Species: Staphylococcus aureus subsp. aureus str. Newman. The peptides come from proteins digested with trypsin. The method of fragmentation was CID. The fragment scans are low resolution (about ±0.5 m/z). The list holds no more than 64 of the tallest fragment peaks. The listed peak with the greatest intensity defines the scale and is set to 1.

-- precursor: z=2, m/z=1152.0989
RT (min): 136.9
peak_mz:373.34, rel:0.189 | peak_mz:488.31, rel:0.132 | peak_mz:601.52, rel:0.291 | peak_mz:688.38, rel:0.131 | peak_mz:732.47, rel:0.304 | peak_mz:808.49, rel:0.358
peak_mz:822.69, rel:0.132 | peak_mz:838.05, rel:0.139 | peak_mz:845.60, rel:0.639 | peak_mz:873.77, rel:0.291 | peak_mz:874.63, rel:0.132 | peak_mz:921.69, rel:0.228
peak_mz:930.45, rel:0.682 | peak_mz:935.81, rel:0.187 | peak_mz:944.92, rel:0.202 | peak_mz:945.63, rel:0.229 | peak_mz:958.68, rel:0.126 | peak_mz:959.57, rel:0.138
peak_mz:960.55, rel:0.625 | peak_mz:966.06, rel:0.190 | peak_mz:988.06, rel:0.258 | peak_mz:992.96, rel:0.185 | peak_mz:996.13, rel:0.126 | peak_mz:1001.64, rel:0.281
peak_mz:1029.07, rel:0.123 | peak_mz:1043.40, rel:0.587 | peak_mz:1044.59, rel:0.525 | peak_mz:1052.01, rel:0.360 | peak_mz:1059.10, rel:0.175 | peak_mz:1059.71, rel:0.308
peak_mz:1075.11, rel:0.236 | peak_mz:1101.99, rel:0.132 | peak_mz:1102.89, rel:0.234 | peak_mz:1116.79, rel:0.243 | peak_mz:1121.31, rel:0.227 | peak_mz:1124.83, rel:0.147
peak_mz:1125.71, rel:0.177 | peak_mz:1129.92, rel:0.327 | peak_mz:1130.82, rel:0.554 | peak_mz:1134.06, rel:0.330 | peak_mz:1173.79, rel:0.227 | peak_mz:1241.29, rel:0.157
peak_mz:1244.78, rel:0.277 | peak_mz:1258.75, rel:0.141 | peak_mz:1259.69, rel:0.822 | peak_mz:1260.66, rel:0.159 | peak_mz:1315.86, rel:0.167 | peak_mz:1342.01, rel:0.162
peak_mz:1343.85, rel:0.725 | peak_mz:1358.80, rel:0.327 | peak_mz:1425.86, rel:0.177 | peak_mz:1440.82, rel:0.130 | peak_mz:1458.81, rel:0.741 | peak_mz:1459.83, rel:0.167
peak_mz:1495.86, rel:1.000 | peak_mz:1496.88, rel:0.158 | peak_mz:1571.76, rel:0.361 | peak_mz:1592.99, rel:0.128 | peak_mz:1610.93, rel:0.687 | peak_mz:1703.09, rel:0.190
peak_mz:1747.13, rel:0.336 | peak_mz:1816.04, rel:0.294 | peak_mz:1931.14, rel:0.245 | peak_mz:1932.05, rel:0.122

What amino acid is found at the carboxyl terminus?
Lysine [K].

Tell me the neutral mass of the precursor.
It comes to 2302.183 Da, via (m/z − 1.00728) × 2.

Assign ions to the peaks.
373.34 -> y3, 488.31 -> y4, 601.52 -> y5, 732.47 -> y6, 845.60 -> y7, 960.55 -> y8, 1059.71 -> y9, 1130.82 -> y10, 1259.69 -> y11, 1358.80 -> y12, 1495.86 -> y13, 1610.93 -> y14, 1747.13 -> y15, 930.45 -> y16^2, 988.06 -> y17^2, 1052.01 -> y18^2, 1101.99 -> y19^2, 808.49 -> b7, 945.63 -> b8, 1173.79 -> b10, 1244.78 -> b11, 1343.85 -> b12, 1458.81 -> b13, 1571.76 -> b14, 1703.09 -> b15, 1816.04 -> b16, 1931.14 -> b17, 966.06 -> b17^2, 1001.64 -> b18^2, 1075.11 -> b19^2, 921.69 -> y16-H2O^2, 1440.82 -> b13-H2O, 1260.66 -> y11 isotope, 1459.83 -> b13 isotope, 1496.88 -> y13 isotope, 1932.05 -> b17 isotope

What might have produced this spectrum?
TVQDIK[Label:13C(6)15N(2)]DHVEAVDIMLDAFK[Label:13C(6)15N(2)]
Confidence: very strong

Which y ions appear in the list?
y3, y4, y5, y6, y7, y8, y9, y10, y11, y12, y13, y14, y15, y16, y17, y18 and y19.

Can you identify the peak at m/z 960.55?
m/z 960.55 is y8: the last 8 residues (DIMLDAFK), charge 1+.

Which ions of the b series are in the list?
b7, b8, b10, b11, b12, b13, b14, b15, b16, b17, b18 and b19.

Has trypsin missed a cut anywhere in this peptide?
Zero missed sites.